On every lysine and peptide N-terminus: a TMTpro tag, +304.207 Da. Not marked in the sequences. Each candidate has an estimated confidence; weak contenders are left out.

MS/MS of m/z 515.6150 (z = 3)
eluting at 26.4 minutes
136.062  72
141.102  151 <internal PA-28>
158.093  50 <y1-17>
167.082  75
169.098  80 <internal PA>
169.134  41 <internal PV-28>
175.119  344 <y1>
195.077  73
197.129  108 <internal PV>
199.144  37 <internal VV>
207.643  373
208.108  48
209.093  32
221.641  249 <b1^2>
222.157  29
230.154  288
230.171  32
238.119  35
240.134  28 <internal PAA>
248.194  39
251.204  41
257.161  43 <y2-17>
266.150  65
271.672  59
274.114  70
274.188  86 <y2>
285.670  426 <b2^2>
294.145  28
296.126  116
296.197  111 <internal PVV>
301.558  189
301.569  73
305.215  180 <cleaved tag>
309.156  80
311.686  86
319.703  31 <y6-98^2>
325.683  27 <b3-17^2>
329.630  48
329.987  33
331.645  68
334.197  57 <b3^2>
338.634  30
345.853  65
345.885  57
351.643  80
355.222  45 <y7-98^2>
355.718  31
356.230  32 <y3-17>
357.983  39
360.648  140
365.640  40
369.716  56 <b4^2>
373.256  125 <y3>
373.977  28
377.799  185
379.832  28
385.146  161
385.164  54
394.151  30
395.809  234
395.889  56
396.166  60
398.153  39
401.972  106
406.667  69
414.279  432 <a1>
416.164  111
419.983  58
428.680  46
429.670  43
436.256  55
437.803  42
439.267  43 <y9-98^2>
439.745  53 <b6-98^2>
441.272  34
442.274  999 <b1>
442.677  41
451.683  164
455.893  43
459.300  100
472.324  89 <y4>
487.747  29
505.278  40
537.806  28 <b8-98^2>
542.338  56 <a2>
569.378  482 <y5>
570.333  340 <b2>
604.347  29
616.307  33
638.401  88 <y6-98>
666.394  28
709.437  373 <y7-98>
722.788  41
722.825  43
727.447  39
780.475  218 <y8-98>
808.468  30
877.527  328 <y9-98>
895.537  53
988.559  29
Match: HQPAAS[+79.9663]PVVVR
Estimated probability: 99%
Mods: phosphorylation on S6
Molecular formula: C59[13C]7H111N18[15N]2O20P
Theoretical neutral mass: 1543.8197 Da
Explained intensity: 55%
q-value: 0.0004
From protein: Myelin-associated oligodendrocyte basic protein (Mobp, Q9D2P8)
Position in protein: 80-90
Measured neutral mass: 1543.823 Da

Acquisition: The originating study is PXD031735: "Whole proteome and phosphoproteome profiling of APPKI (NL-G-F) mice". Organism: Mus musculus. Peptides were produced with trypsin as the protease. Setup: Q Exactive HF, HCD.